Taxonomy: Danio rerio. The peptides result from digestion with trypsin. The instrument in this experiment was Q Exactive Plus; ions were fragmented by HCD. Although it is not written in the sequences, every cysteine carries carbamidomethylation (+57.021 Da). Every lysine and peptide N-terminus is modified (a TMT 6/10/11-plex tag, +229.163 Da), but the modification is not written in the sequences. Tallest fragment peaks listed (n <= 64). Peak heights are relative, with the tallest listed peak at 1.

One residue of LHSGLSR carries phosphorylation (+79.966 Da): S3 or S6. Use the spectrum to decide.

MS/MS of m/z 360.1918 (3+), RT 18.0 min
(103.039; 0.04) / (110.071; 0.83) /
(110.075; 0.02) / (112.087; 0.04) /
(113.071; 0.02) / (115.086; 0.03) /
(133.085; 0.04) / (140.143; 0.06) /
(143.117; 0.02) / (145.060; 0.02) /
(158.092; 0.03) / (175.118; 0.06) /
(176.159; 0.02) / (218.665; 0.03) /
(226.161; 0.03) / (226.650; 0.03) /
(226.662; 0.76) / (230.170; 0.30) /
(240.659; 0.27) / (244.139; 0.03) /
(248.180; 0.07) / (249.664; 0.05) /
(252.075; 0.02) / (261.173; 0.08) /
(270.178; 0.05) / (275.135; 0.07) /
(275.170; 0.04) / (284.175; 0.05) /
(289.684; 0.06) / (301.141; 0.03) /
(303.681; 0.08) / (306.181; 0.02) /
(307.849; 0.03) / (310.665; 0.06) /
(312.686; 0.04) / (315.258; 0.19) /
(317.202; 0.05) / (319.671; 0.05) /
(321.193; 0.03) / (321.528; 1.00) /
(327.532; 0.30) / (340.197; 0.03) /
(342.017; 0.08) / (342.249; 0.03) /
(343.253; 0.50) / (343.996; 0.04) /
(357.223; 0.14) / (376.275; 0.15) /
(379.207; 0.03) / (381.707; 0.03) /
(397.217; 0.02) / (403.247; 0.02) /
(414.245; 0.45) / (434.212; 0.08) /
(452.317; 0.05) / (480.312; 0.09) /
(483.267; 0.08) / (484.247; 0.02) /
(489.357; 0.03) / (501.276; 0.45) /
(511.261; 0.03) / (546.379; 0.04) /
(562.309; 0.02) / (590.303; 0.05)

The site that agrees with b3++ at 284.175 and b4++ at 312.686 is S6 and not S3. With the modification at S6, the peptide reads LHSGLS[Phospho]R.

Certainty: strong, 85%
Runners-up: IHSGLS[Phospho]R, very weak, 15%
Fragment assignments for the leading candidate: 175.12 is y1; 343.25 is b1; 480.31 is b2; 240.66 is b2++; 284.18 is b3++; 312.69 is b4++; 158.09 is y1-NH3; 244.14 is y2-H3PO4; 357.22 is y3-H3PO4; 414.25 is y4-H3PO4; 501.28 is y5-H3PO4; 319.67 is y6-H3PO4++; 275.17 is b3-H2O++; 303.68 is b4-H2O++; 315.26 is a1; 452.32 is a2; 327.53 is parent-H3PO4+++; 145.06 is SG internal; 110.07 is H immonium; 112.09 is R-NH3 immonium; 230.17 is whole tag